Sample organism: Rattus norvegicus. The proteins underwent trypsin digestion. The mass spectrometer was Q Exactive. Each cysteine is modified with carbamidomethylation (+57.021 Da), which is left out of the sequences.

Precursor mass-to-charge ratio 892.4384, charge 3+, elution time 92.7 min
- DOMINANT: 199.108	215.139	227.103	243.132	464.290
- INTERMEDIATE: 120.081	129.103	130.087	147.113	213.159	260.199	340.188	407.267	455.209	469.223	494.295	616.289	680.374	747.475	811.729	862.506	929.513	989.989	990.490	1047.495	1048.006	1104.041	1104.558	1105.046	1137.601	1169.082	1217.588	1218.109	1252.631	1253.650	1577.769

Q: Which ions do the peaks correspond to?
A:
ion	m/z
y1	147.113
y2	260.199
y3	407.267
y4	464.290
y7	747.475
y8	862.506
y11	1137.601
y12	1252.631
y15	1577.769
y20++	989.989
y21++	1047.495
y22++	1104.041
y24+++	811.729
b2	243.132
b3	340.188
b4	469.223
y1-H2O	129.103
y1-NH3	130.087
a2	215.139
internal EP-CO	199.108
internal EP	227.103
internal PELD	455.209
imm F	120.081
y20++ isotope	990.490
y21++ isotope	1048.006

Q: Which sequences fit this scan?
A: IEPELDGSSAVTSHDSSTN[Deamidated]GLIGFIK, probability 98%